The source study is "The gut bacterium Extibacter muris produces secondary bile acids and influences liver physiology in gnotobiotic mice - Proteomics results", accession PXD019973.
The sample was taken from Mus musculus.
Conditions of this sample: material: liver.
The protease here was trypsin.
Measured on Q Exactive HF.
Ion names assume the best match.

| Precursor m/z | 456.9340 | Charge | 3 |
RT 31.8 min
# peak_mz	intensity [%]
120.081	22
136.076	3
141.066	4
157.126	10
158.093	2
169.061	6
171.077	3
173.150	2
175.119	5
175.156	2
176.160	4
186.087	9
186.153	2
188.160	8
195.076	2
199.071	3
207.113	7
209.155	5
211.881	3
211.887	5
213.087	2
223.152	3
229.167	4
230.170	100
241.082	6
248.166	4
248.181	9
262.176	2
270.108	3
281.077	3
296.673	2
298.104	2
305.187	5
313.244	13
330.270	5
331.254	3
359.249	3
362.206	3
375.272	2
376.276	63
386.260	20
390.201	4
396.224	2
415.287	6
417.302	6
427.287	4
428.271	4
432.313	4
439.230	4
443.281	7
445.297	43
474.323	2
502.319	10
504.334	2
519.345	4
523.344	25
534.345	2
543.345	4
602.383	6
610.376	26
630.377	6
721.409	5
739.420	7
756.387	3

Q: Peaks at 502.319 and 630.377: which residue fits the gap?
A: The two peaks differ by 128.058; this matches glutamine (Q), residue mass 128.059.

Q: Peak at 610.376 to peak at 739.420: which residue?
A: Observed 129.044, residue mass 129.043, matched to glutamate (E).

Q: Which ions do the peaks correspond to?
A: 120.081 -> F immonium | 158.093 -> int. GQ-CO | 186.087 -> int. GQ | 223.152 -> b(2)²⁺ | 230.170 -> cleaved tag | 262.176 -> y(2)²⁺ | 359.249 -> y(1)-NH3 | 376.276 -> y(1) | 415.287 -> int. K(+229.16)G | 417.302 -> a(2) | 427.287 -> b(2)-H2O | 428.271 -> b(2)-NH3 | 445.297 -> b(2) | 474.323 -> a(3) | 502.319 -> b(3) | 523.344 -> y(2) | 543.345 -> int. K(+229.16)GQ | 602.383 -> a(4) | 610.376 -> y(3) | 630.377 -> b(4) | 721.409 -> y(4)-H2O | 739.420 -> y(4)

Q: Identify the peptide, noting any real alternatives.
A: SK(+229.16)GQESFK(+229.16)
Probability correct: 99%

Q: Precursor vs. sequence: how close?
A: Compared with the calculated m/z (456.9344), the error amounts to -0.9 ppm.